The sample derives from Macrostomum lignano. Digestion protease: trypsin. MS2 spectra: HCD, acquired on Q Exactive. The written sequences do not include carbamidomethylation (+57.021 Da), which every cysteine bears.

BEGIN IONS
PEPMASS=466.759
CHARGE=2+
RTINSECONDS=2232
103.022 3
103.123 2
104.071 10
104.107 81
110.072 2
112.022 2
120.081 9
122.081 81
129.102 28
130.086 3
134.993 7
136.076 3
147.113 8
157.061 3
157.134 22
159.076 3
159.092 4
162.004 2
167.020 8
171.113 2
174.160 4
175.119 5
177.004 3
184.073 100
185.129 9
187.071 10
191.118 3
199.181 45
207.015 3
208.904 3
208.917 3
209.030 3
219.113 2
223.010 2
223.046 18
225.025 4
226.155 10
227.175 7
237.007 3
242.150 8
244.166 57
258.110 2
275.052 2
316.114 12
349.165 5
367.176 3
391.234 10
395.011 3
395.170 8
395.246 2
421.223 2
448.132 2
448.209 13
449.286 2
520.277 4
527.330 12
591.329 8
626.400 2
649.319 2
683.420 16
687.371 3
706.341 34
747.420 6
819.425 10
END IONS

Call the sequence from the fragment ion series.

Taking the precursor at m/z 466.759 with its charge of 2+, we get a neutral mass of 931.503 Da.

y series, reading in from the C-terminus, initial value water plus a proton (19.018):
y1 147.113: +128.095 = K
y2 244.166: +97.053 = P
y3 391.234: +147.068 = F
y4 520.277: +129.043 = E
y5 649.319: +129.042 = E
y6 706.341: +57.022 = G
y7 819.425: +113.084 = L/I
Last y ion to MH+: 113.09 = L/I

Sequence matched: LLGEEFPK (theoretical mass 931.501 Da). Note that the steps do not separate L from I.

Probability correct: 99%
Peaks accounted for: {"y1": 147.11, "y2": 244.17, "y3": 391.23, "y4": 520.28, "y5": 649.32, "y6": 706.34, "y7": 819.43, "b2": 227.18, "y1-H2O": 129.10, "y1-NH3": 130.09, "y2-H2O": 226.16, "a2": 199.18, "int. GEE": 316.11, "Imm-F": 120.08}
Further peaks fit a co-eluting peptide: ALGVGLVM(+15.99)R, charge 2, m/z 466.27; its peaks: y1 175.12, b2 185.13, b3 242.15, y3 421.22, y5 591.33, y7 747.42